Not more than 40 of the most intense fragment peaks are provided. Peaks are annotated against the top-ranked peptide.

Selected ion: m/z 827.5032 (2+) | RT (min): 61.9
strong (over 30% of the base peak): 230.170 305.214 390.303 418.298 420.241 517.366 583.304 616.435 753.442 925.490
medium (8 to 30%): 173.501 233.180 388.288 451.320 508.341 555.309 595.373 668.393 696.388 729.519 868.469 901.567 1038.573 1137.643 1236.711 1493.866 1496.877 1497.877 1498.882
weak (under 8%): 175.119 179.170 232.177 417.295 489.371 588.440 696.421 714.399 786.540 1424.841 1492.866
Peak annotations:
  451.320 y1 +K[TMTpro]
  508.341 y2 +G
  595.373 y3 +S
  696.421 y4 +T
  753.442 y5 +G
  868.469 y6 +D
  925.490 y7 +G
  1038.573 y8 +L
  1137.643 y9 +V
  1236.711 y10 +V
  418.298 b1 +[TMTpro]-I
  517.366 b2 +V
  616.435 b3 +V
  729.519 b4 +L
  786.540 b5 +G
  901.567 b6 +D
  390.303 a1
  489.371 a2
  588.440 a3
  305.214 cleaved tag
Candidates: {"[TMTpro]-IVVLGDGTSGK[TMTpro]": 0.99}
Calculated mass: 1652.9958 Da | Error: -2.4 ppm | Matched intensity: 67% | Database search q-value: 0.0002 | Order not shown by the fragments: none

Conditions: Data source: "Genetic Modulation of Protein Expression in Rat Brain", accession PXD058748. Sample: Rattus norvegicus. The digesting enzyme was trypsin. Data were collected with HCD fragmentation on Orbitrap Fusion.